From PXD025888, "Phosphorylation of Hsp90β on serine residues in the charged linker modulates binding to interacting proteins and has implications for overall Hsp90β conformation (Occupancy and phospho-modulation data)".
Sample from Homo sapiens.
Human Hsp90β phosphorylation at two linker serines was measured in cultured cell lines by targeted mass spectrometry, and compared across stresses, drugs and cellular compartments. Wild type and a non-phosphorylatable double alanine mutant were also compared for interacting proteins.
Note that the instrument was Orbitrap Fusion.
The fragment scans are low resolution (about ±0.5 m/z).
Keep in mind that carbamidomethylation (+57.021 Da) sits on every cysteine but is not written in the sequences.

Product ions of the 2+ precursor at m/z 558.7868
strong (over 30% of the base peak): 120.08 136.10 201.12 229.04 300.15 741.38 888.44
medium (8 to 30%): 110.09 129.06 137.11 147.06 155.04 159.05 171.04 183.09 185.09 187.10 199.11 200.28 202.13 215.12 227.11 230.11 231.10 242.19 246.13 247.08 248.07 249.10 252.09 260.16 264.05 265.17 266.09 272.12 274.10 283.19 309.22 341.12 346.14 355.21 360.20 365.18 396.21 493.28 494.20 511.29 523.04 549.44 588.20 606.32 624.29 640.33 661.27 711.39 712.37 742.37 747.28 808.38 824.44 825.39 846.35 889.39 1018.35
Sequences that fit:
1. VEFTEDLQK(+8)	99%
Modified residues: a heavy SILAC label on K9; Error: +0.0 ppm; Bonds covered: 7 of 8; From protein: Unconventional prefoldin RPB5 interactor 1 (URI1, O94763); Measured neutral mass: 1115.559 Da
Peak identities:
  120.08 immonium F
  155.04 y1
  201.12 a2
  229.04 b2
  265.17 y2-H2O
  283.19 y2
  396.21 y3
  493.28 y4-H2O
  511.29 y4
  588.20 b5-H2O
  606.32 b5
  640.33 y5
  741.38 y6
  742.37 y6 isotope
  888.44 y7
  889.39 y7 isotope